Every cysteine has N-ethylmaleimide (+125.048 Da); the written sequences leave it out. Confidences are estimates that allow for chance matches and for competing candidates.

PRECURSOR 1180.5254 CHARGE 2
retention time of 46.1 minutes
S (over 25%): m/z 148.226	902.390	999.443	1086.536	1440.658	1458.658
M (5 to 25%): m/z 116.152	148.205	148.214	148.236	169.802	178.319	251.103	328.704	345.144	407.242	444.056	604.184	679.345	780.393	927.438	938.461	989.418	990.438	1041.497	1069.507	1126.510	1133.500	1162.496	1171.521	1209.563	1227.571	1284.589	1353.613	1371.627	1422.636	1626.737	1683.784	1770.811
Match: VGLHSNATGTMGTGSSPAGSTGSYY [almost certain, 99%]
Formula: C98H150N28O38S
Theoretical neutral mass: 2359.0387 Da
Error: -1.0 ppm
Bonds covered: 14 of 24
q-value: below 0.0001
Observed mass: 2359.036 Da
Termini: one end was not made by the enzyme
Assignments: y9 = 902.390 | b16-H2O = 1440.658 | b16 = 1458.658 | b23-H2O++ = 999.443 | b7 = 679.345 | b11 = 1069.507 | b13 = 1227.571 | y10 = 989.418 | b15 = 1371.627 | b18 = 1626.737 | b13-H2O = 1209.563 | b15-H2O = 1353.613 | y2 = 345.144 | b19 = 1683.784 | b20 = 1770.811 | b14 = 1284.589 | b8 = 780.393 | precursor-H2O++ = 1171.521 | b4 = 407.242 | b10 = 938.461 | b12 = 1126.510 | b21-H2O++ = 927.438 | int(SY) = 251.103

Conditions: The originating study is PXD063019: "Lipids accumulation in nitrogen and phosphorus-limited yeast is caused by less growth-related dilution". Species in the dataset: Yarrowia lipolytica and Rhodotorula toruloides. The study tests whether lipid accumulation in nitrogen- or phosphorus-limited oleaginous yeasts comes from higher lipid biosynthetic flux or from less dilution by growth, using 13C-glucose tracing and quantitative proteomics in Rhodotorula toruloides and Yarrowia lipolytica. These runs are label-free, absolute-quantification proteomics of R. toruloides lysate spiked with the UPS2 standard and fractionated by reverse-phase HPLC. Sample conditions: strain: IFO0880; material: cells; method: label-free data-dependent acquisition, Orbitrap Fusion Lumos. Cleavage enzyme: trypsin. Fragmentation was done with HCD.